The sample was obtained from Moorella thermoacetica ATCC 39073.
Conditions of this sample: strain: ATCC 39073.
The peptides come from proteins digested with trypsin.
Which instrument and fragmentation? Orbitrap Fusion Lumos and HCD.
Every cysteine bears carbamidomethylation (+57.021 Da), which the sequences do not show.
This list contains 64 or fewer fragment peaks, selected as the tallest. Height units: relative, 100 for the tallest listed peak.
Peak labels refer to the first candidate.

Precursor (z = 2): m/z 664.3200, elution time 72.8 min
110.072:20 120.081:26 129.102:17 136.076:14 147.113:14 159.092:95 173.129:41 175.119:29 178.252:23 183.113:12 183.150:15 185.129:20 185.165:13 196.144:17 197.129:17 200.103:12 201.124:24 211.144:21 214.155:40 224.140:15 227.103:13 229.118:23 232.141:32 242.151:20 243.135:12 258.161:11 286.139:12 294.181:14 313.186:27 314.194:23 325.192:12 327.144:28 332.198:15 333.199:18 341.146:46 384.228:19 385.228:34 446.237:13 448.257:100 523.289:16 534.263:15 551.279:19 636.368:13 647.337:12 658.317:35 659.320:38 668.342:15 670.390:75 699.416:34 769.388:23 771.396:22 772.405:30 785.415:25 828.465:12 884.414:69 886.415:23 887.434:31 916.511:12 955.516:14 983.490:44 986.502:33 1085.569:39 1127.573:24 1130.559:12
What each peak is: y1 = 147.11 | y2 = 294.18 | y4 = 448.26 | y6 = 668.34 | y7 = 769.39 | y8 = 884.41 | y9 = 983.49 | y1-18 = 129.10 | b3-18 = 327.14 | imm. F = 120.08 | imm. Y = 136.08 | imm. W = 159.09
Interpretation: ASWVDTGYPGFK, probability 0.99
Modifications: none; Formula: C63H86N14O18; Precursor mass error: +0.7 ppm; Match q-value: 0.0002; Protein's organism: Moorella thermoacetica; Peptide ends: one end was not made by the enzyme; Residues whose order the peaks leave open: A1-W3, G7-Y8, P9-G10